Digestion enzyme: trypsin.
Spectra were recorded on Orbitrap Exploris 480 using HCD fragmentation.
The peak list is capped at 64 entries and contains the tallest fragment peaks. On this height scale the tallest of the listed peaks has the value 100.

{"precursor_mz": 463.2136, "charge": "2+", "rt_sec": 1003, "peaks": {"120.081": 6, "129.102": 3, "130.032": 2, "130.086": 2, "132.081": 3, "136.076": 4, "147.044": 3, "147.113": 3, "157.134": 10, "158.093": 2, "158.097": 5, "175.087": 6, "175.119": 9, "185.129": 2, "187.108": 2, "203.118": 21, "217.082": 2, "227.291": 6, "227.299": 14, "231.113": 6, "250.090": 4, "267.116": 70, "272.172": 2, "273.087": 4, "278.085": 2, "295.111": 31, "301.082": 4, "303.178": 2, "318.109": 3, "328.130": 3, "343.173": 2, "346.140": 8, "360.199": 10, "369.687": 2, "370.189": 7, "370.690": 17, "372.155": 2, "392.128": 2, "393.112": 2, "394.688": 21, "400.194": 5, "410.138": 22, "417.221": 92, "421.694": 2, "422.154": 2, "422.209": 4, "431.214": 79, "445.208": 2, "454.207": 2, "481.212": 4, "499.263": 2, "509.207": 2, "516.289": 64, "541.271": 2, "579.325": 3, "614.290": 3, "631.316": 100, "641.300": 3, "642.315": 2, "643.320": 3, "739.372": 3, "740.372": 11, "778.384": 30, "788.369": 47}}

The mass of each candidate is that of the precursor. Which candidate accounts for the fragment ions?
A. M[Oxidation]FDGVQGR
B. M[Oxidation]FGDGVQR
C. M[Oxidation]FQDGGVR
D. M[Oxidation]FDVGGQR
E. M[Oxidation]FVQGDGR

It is D, M[Oxidation]FDVGGQR. Number of matched b and y ions: 7 for A, 5 for B, 4 for C, 10 for D and 4 for E.

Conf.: confident, 99%
Fragment ions:
631.316,y6
417.221,y4
431.214,precursor-CH4SO 2+
267.116,a2
516.289,y5
295.111,b2
778.384,y7
410.138,b3
360.199,y3
175.119,y1
346.140,b3-CH4SO
231.113,b2-CH4SO
120.081,imm F
400.194,y4-NH3
481.212,a4
614.290,y6-NH3
445.208,b4-CH4SO
392.128,b3-H2O
509.207,b4
454.207,precursor-H2O 2+
343.173,y3-NH3
158.093,y1-NH3
499.263,y5-NH3
303.178,y2